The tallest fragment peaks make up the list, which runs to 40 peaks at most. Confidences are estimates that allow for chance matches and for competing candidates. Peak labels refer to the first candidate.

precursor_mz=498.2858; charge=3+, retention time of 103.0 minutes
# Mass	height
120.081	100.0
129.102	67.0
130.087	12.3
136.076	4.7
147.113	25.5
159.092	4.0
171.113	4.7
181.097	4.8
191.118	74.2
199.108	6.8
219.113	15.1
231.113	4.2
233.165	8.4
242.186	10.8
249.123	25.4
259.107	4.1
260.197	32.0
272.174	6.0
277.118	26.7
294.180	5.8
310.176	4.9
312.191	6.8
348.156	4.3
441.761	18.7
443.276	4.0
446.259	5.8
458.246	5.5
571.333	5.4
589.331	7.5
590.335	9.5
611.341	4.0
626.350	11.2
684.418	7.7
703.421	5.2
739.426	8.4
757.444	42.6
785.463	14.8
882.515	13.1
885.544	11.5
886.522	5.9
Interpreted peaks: 147.11 y1, 260.20 y2, 446.26 y4, 757.44 y7, 885.54 y8, 443.28 y8^2, 219.11 b2, 348.16 b3, 129.10 y1-18, 130.09 y1-17, 242.19 y2-18, 739.43 y7-18, 191.12 a2, 171.11 int(PT-28), 181.10 int(PT-18), 199.11 int(PT), 249.12 int(FE-28), 259.11 int(FE-18), 277.12 int(FE), 294.18 int(PTL-18), 312.19 int(PTL), 611.34 int(PTLADI), 120.08 Imm-F
Rank 1: AFEFIKPTLADIK
Estimated confidence: confident, 99%
Lower-ranked matches: none found
Chemical formula: C72H113N15O19; Calculated mass: 1491.8337 Da; Mass error: +1.2 ppm; Matched intensity: 79%; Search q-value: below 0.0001; Protein: Acetyltransferase (HCBAA847_2214, A0AAI8MPK8); Protein's organism: Helicobacter cinaedi; Neutral mass: 1491.836 Da; Order not fixed by the main ion series: A1-F2, F4-I5, P7-L9, A10-D11

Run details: Material from Helicobacter cinaedi CCUG 18818 = ATCC BAA-847 was analysed. The sample: strain: ATCC BAA-847. Digestion enzyme: trypsin. The instrument was Q Exactive HF.